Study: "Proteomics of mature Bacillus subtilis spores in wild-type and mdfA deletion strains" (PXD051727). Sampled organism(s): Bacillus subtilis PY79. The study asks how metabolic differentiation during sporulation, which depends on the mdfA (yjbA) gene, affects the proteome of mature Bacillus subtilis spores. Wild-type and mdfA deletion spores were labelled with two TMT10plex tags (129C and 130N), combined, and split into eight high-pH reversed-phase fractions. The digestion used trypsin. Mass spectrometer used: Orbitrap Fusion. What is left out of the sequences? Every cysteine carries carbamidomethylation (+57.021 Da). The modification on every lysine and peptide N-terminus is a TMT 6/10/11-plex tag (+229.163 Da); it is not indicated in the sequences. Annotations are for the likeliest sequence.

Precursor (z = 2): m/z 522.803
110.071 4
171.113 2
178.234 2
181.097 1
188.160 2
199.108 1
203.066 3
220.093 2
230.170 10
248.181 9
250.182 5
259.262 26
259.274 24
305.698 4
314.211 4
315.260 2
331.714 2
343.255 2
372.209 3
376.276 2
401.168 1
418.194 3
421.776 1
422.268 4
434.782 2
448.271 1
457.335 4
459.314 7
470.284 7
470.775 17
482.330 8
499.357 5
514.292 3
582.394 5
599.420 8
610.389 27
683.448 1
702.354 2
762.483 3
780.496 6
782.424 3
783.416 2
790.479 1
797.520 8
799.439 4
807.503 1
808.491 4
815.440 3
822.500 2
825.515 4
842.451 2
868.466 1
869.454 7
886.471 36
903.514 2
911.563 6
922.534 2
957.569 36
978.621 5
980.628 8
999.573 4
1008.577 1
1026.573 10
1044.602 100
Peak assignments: y2 +NS at 220.093; y4 +PT at 418.194; y6 +RQ at 702.354; b1 +L at 343.255; b2 +R at 499.357; b5 +QPT at 825.515; b6(2+) +N at 470.284; y2-NH3 at 203.066; y4-NH3 at 401.168; b2-NH3 at 482.330; b3-NH3 at 610.389; b5-H2O at 807.503; b5-NH3 at 808.491; b6-NH3 at 922.534; a1 at 315.260; a3 at 599.420; a5 at 797.520; p-NH3(2+) at 514.292; p at 1044.602; cleaved tag at 230.170
Ranking:
1. LRQPTNS [99%]
Chemical formula: C41[13C]4H78N13[15N]O14
Theoretical neutral mass: 1043.5926 Da
Share of listed intensity explained: 42%
Cleavages seen: 5 of 6
Protein's organism: Bacillus subtilis
Neutral mass: 1043.591 Da